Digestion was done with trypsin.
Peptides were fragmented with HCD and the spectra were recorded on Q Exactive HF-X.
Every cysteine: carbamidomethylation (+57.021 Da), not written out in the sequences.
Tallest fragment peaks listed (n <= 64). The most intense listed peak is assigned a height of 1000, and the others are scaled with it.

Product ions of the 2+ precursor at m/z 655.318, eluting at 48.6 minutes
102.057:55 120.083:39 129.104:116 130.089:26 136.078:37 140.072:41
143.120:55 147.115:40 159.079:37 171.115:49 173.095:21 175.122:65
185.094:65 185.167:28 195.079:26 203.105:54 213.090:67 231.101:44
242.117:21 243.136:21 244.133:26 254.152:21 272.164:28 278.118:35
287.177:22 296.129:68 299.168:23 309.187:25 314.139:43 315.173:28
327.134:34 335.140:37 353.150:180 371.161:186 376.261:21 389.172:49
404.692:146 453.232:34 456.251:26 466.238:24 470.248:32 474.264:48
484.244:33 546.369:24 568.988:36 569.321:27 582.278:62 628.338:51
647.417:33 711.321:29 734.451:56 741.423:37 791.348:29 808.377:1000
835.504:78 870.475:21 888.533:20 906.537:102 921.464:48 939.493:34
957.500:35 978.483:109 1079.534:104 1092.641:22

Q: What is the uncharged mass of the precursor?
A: Neutral mass = 2 × (m/z − 1.00728) = 1308.621 Da.

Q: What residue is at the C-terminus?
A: Arginine, R.

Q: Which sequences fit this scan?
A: ETTGLPEEFMR (confidence 99%)

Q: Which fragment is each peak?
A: y1 (175.122); y3 (453.232); y4 (582.278); y5 (711.321); y6 (808.377); y6^2+ (404.692); y7 (921.464); y8 (978.483); y9 (1079.534); b2 (231.101); b4 (389.172); y6-NH3 (791.348); b2-H2O (213.090); b3-H2O (314.139); b4-H2O (371.161); b5-H2O (484.244); a1 (102.057); a2 (203.105); int(GL-CO) (143.120); int(TG) (159.079); int(GL) (171.115); int(TGL-H2O) (254.152); int(TGL) (272.164); immonium F (120.083)